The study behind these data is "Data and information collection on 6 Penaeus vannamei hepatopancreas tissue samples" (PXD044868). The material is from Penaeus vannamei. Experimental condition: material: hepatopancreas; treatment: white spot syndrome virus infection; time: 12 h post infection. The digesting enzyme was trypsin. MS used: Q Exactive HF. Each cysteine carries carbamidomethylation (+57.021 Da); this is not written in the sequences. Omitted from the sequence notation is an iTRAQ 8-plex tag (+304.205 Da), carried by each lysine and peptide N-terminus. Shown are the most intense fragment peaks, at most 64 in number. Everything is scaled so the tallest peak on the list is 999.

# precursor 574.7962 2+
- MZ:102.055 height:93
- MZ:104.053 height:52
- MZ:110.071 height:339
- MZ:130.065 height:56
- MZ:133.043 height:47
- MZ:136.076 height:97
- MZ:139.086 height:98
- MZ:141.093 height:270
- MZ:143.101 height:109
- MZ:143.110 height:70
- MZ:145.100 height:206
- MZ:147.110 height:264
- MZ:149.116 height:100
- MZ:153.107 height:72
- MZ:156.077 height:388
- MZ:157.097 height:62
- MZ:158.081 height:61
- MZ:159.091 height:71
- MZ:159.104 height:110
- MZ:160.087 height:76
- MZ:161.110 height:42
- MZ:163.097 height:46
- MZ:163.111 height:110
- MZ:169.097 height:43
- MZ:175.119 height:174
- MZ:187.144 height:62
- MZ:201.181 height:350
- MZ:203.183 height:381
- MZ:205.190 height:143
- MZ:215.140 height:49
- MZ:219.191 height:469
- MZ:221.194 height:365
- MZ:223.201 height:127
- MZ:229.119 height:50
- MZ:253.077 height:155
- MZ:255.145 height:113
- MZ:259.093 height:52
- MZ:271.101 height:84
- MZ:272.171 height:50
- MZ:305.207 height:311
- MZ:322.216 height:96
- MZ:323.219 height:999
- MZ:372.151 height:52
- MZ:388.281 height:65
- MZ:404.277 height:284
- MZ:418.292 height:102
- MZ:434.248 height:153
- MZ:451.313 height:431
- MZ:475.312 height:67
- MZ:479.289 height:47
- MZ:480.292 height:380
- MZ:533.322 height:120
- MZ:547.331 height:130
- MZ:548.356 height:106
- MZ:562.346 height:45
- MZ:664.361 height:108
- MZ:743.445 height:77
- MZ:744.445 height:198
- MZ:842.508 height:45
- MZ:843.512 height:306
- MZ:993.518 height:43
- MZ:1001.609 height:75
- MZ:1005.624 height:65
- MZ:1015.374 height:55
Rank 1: VEMITDH - 80%
Matched peaks:
| m/z | ion |
|---|---|
| 156.08 | y1 |
| 110.07 | immonium H |
| 404.28 | b1 |
| 533.32 | b2 |
| 664.36 | b3 |
| 102.06 | immonium E |
| 271.10 | y2 |
| 372.15 | y3 |
| 104.05 | immonium M |
| 993.52 | b6 |